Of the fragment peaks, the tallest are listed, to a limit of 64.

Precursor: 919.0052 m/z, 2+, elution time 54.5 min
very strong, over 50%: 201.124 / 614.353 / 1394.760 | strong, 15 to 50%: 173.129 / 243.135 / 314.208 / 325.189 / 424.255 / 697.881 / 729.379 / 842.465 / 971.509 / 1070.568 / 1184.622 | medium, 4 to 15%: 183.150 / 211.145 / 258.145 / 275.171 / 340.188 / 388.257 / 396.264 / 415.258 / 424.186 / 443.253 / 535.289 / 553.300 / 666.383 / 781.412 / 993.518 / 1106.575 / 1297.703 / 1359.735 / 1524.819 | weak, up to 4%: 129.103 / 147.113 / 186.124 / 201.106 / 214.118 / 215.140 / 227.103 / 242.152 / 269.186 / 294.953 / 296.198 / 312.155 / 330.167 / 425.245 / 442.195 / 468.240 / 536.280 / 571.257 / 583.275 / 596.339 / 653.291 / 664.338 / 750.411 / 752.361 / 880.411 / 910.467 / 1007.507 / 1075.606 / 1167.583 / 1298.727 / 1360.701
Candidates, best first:
* SLLQ[+0.9840]PLNVEIDPEIQK: high
PTMs: deamidation on Q4
Backbone bonds with an ion: 13 of 15
Taxon: Homo sapiens
Precursor neutral mass: 1835.996 Da
Residues the ladder does not order: S1-L2, P12-E13
Identified fragments: 147.11 [y1], 275.17 [y2], 388.26 [y3], 614.35 [y5], 729.38 [y6], 842.47 [y7], 971.51 [y8], 1070.57 [y9], 1184.62 [y10], 1297.70 [y11], 1394.76 [y12], 697.88 [y12²⁺], 201.12 [b2], 314.21 [b3], 443.25 [b4], 129.10 [y1-H2O], 258.15 [y2-NH3], 596.34 [y5-H2O], 1167.58 [y10-NH3], 296.20 [b3-H2O], 425.25 [b4-H2O], 750.41 [b7-NH3], 173.13 [a2], 415.26 [a4], 183.15 [internal-PL-CO], 186.12 [internal-NV-CO], 211.15 [internal-PL], 214.12 [internal-NV], 215.14 [internal-LQ[+0.9840]-CO], 227.10 [internal-Q[+0.9840]P], 242.15 [internal-IQ], 243.14 [internal-LQ[+0.9840]], 325.19 [internal-PLN], 340.19 [internal-LQ[+0.9840]P], 424.26 [internal-PLNV], 553.30 [internal-PLNVE], 666.38 [internal-PLNVEI]

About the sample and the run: The sample derives from Homo sapiens. The peptide ions were fragmented by HCD.